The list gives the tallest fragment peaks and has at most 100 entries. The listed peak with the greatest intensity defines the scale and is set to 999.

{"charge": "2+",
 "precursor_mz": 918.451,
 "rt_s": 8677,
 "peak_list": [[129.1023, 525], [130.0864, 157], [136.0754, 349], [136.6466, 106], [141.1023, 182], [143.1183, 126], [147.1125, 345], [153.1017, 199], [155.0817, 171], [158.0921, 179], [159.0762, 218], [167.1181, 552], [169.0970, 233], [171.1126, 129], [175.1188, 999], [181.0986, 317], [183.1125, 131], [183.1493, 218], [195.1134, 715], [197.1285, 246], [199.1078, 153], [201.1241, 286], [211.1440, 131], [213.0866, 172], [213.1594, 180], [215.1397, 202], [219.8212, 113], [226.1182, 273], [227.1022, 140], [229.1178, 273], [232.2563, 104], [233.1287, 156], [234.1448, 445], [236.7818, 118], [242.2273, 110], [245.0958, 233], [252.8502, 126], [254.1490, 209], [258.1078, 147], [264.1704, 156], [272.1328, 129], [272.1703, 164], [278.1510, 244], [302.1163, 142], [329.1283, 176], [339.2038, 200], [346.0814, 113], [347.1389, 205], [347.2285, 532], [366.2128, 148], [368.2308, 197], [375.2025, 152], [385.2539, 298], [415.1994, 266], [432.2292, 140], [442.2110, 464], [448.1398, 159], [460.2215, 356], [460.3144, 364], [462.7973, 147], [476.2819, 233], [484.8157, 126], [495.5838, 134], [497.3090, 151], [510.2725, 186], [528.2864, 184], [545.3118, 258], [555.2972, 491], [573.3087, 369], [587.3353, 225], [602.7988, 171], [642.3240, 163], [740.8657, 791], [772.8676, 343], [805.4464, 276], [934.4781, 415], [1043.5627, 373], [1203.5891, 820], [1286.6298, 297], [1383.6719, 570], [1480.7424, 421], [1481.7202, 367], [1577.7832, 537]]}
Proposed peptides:
- PPPPPM[Oxidation]PGDEAFAMPIR: 99%
Explained intensity: 34%; Bond coverage: 8 of 16; Specificity: one end was not made by the enzyme; Residues the ladder does not order: P4-M6, P7-D9, A11-F12, A13-M14, P15-I16
Fragment annotation:
175.12: y1
1203.59: y11
740.87: y14-CH4SO++
195.11: b2
1383.67: y13-CH4SO
167.12: a2
1577.78: y15-CH4SO
934.48: y8
772.87: y14++
385.25: y3
1286.63: y12-CH4SO
805.45: y7
587.34: y5
368.23: y3-NH3
158.09: y1-NH3
264.17: a3
302.12: internal M[Oxidation]PG

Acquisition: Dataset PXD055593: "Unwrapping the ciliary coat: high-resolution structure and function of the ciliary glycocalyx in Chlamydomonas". The sample was sourced from Chlamydomonas reinhardtii. Sample details: strain: M32; genotype: wild type; material: isolated cilia. Enzyme: trypsin. Instrument and fragmentation method: Q Exactive HF, HCD.